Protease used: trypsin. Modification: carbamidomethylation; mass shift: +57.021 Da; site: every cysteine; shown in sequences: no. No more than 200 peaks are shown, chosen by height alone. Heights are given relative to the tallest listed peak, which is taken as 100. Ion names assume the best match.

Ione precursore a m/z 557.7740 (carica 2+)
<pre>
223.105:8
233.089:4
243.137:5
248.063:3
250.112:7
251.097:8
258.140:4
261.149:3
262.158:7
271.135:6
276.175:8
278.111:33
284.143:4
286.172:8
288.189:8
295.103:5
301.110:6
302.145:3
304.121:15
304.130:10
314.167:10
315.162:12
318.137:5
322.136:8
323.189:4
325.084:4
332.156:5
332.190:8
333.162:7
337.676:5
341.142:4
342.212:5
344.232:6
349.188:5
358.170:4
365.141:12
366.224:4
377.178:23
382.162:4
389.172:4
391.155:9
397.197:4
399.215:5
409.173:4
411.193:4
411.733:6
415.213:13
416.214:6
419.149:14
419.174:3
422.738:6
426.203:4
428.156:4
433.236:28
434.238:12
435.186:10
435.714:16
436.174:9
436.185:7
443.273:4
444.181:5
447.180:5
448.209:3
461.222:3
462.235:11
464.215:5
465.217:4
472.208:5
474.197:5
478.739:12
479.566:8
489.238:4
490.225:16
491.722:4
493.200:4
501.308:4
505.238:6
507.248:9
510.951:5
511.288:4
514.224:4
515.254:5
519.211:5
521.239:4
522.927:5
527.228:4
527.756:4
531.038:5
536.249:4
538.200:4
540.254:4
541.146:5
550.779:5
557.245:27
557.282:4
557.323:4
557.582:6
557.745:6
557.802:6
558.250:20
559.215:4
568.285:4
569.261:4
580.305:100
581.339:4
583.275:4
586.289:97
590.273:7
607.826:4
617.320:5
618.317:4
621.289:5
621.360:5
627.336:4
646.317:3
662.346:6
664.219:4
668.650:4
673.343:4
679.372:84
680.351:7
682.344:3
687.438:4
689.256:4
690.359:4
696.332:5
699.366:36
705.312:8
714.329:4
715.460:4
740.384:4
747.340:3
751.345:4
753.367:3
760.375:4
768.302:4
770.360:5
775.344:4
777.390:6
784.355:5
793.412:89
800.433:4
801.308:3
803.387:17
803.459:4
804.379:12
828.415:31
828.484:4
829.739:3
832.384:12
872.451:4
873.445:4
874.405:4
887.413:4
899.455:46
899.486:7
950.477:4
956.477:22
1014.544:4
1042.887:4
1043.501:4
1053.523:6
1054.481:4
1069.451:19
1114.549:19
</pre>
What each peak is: 332.190 [y3 +ANK]; 433.236 [y4 +T]; 580.305 [y5 +F]; 679.372 [y6 +V]; 793.412 [y7 +N]; 956.477 [y8 +Y]; 478.739 [y8^2]; 1043.501 [y9 +S]; 322.136 [b3 +ASY]; 436.174 [b4 +N]; 315.162 [y3-NH3]; 662.346 [y6-NH3]; 304.130 [b3-H2O]; 419.149 [b4-NH3]; 1114.549 [precursor]; 365.141 [SYN internal]; 377.178 [YNV internal]; 434.238 [y4 M+1]
Leading candidate: ASYNVFTANK
Probability: 0.99
Could also be: none found
PTMs: none | Chemical formula: C50H75N13O16 | Calculated monoisotopic mass: 1113.5455 Da | Mass error: -10.8 ppm | Cleavages seen: 7 of 9 | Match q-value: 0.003 | Organism: Homo sapiens | Measured neutral mass: 1113.533 Da | Specificity: one end was not made by the enzyme | Order taken from the database: A8-K10